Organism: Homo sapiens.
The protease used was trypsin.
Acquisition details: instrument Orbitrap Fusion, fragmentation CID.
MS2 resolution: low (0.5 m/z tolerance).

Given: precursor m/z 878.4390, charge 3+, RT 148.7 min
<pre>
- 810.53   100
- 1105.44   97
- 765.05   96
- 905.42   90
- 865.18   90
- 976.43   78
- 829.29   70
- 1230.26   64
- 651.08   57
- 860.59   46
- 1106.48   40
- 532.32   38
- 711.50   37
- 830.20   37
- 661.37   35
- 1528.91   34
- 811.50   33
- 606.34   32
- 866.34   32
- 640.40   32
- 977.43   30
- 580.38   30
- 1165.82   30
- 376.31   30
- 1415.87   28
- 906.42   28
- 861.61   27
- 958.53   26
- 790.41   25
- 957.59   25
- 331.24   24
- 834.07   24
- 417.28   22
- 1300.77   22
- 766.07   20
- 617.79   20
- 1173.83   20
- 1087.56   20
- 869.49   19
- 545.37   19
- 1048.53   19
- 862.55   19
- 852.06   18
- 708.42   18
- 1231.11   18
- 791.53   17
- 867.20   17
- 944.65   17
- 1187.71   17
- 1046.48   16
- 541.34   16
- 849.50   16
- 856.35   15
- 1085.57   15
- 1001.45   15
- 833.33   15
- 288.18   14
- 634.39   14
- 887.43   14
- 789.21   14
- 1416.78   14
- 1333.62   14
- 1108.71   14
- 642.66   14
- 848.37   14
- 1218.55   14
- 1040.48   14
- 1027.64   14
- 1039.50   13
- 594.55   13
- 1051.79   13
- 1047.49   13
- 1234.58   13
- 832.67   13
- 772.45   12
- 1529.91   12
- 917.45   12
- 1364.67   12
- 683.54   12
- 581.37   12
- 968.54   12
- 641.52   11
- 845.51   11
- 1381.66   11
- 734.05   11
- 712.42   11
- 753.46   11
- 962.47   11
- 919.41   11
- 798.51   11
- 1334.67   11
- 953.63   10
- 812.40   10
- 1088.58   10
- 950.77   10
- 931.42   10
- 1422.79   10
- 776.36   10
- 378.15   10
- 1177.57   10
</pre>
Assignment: [+229.1629]-TPLVAVFDDLDIEADEEDELR
Posterior probability: 99%
Other candidates: none found
PTMs: a TMT 6/10/11-plex tag on the N-terminus
Molecular formula: C112[13C]4H182N25[15N]O43
Monoisotopic mass: 2632.2959 Da
Precursor mass error: -0.3 ppm
Backbone bonds with an ion: 18 of 20
Organism: Homo sapiens
Assigned peaks:
b6 810.53
y9 1105.44
b12 2+ 765.05
y7 905.42
b14 2+ 865.18
y8 976.43
b13 2+ 829.29
b20 2+ 1230.26
b10 2+ 651.08
y9 M+1 1106.48
y4 532.32
b5 711.50
y5 661.37
b12 1528.91
b6 M+1 811.50
b4 640.40
y8 M+1 977.43
b11 1415.87
y7 M+1 906.42
y6 790.41
b7 957.59
b1 331.24
y3 417.28
b10 1300.77
b19 2+ 1173.83
b11 2+ 708.42
b9 1187.71
b3 541.34
y2 288.18
y7-H2O 887.43
b11 M+1 1416.78
y11 1333.62
y10 1218.55
b17 2+ 1051.79
b12 M+1 1529.91
a5 683.54
b4 M+1 641.52
b5 M+1 712.42
y11 M+1 1334.67